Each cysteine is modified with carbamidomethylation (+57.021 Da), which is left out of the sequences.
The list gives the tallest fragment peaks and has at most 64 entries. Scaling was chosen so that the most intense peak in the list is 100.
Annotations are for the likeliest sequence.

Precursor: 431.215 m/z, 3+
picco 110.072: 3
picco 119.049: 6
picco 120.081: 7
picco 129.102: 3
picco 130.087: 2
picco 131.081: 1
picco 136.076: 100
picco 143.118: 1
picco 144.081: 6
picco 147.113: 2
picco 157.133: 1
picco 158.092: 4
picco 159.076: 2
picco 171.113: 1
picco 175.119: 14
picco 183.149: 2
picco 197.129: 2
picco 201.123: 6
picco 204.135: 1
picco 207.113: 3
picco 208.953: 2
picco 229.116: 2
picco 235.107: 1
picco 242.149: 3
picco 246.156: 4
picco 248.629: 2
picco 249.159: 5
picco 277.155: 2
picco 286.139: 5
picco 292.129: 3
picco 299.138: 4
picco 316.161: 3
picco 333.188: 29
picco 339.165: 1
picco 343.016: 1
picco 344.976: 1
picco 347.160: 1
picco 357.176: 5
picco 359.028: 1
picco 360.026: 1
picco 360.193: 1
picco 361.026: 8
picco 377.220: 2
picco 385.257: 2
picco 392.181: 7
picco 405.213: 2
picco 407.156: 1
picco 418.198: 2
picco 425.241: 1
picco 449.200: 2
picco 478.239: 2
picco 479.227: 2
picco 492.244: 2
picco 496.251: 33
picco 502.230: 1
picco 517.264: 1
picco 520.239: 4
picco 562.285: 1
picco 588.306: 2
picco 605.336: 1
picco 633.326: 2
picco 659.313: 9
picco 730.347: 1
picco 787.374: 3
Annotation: 175.119 (y1), 246.156 (y2), 333.188 (y3), 496.251 (y4), 248.629 (y4^2), 659.313 (y5), 730.347 (y6), 787.374 (y7), 339.165 (y9^3), 277.155 (b2), 392.181 (b3), 562.285 (b5), 633.326 (b6), 158.092 (y1-NH3), 316.161 (y3-NH3), 478.239 (y4-H2O), 479.227 (y4-NH3), 249.159 (a2), 131.081 (internal SA-CO), 143.118 (internal LG-CO), 159.076 (internal SA), 171.113 (internal LG), 201.123 (internal LD-CO), 207.113 (internal AY-CO), 229.116 (internal LD), 235.107 (internal AY), 242.149 (internal LGA), 286.139 (internal DLG), 292.129 (internal GAY), 357.176 (internal DLGA), 405.213 (internal LGAY), 136.076 (immonium Y)
Sequences that fit: {"YLDLGAYYSAR": "very high, 99%"}
Intensity explained: 78%
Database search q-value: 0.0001
Protein's organism: Mus musculus
Neutral mass: 1290.623 Da
Residues the ladder does not order: Y1-L2

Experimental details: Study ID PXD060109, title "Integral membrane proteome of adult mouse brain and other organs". The sample derives from Mus musculus. Experimental condition: genotype: wild type; material: skeletal muscle; extract: integral membrane fraction (carbonate-extracted); time: adult. Peptides were produced with trypsin as the protease.